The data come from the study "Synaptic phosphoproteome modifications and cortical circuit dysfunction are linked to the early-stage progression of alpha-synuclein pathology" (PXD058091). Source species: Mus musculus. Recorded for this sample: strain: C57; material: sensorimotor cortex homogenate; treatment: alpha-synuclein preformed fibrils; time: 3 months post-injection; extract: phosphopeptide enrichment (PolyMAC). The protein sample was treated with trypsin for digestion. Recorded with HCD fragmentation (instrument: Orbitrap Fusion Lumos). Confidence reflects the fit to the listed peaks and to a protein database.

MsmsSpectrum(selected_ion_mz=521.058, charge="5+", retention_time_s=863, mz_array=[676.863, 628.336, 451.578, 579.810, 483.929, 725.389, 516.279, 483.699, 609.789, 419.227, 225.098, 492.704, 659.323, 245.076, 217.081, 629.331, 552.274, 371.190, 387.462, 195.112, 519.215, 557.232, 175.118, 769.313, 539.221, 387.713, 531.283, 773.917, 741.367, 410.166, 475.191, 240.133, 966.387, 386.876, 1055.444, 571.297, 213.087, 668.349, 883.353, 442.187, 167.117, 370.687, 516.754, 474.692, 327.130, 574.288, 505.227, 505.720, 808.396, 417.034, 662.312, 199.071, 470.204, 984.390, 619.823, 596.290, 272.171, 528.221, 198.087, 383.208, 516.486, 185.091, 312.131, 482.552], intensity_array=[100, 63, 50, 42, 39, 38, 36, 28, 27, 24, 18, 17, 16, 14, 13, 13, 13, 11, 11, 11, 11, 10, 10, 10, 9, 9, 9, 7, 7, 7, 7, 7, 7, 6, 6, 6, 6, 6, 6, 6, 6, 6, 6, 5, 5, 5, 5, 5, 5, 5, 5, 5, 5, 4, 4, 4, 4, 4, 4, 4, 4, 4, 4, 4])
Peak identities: 175.12 (y1 +R), 531.28 (y9++), 579.81 (y10++ +P), 386.88 (y10+++), 628.34 (y11++ +P), 419.23 (y11+++), 676.86 (y12++ +P), 451.58 (y12+++), 725.39 (y13++ +P), 483.93 (y13+++), 773.92 (y14++ +P), 516.28 (y14+++), 225.10 (b2 +SH), 312.13 (b3 +S), 470.20 (b5 +GT), 557.23 (b6 +S), 769.31 (b8 +PD), 883.35 (b9 +N), 492.70 (b10++ +T), 1055.44 (b11 +A), 528.22 (b11++), 571.30 (y10-NH3++), 619.82 (y11-NH3++), 668.35 (y12-NH3++), 539.22 (b6-H2O), 966.39 (b10-H2O), 483.70 (b10-H2O++), 519.22 (b11-H2O++), 167.12 (int PP-CO), 185.09 (int SP), 195.11 (int PP), 213.09 (int PD), 327.13 (int PDN)
Plausible peptides: {"SHSGTSPDNTAPPPPPPRPQPSHSR": "confident, 99%"}
Mods: none
Molecular formula: C110H169N37O37
Monoisotopic mass: 2600.2480 Da
Bond coverage: 14 of 24
Protein match: RalBP1-associated Eps domain-containing protein 1 (Reps1, O54916)
Taxon: Mus musculus
Residues the ladder does not order: S1-H2, G4-T5, P7-D8, P17-S24